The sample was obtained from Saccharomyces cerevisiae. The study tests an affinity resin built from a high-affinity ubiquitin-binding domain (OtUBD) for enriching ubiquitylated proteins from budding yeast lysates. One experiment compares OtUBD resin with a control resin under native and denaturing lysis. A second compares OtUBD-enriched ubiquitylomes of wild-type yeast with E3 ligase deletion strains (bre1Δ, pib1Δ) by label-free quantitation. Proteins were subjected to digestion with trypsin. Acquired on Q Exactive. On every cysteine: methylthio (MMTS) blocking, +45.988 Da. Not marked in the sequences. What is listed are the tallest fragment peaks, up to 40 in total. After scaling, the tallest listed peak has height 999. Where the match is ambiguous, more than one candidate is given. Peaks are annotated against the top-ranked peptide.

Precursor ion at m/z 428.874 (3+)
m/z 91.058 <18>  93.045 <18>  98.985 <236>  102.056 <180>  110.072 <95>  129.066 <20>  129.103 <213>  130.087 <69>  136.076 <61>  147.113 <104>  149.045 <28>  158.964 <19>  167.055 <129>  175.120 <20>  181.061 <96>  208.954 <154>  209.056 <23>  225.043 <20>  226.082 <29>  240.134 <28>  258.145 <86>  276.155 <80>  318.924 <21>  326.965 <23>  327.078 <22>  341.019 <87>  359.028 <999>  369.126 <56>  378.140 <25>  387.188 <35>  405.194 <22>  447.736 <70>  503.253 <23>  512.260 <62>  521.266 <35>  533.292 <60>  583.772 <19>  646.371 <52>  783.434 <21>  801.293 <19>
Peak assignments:
129.103,y1-18
102.056,a1
147.113,y1
110.072,H immonium
258.145,y2-18
276.155,y2
447.736,y7-18^2
130.087,y1-17
512.260,y8-18^2
533.292,y4
646.371,y5
387.188,y3-18
521.266,y8^2
226.082,b2-18
405.194,y3
783.434,y6
Candidates, best first:
#1 ENEEHLKEEK - near certain
Mods: none
Calculated mass: 1283.5994 Da
Matched intensity: 36%
Cleavages seen: 7 of 9
Protein: Intracellular protein transport protein USO1 (USO1, P25386)
Taxon: Saccharomyces cerevisiae
Observed mass: 1283.600 Da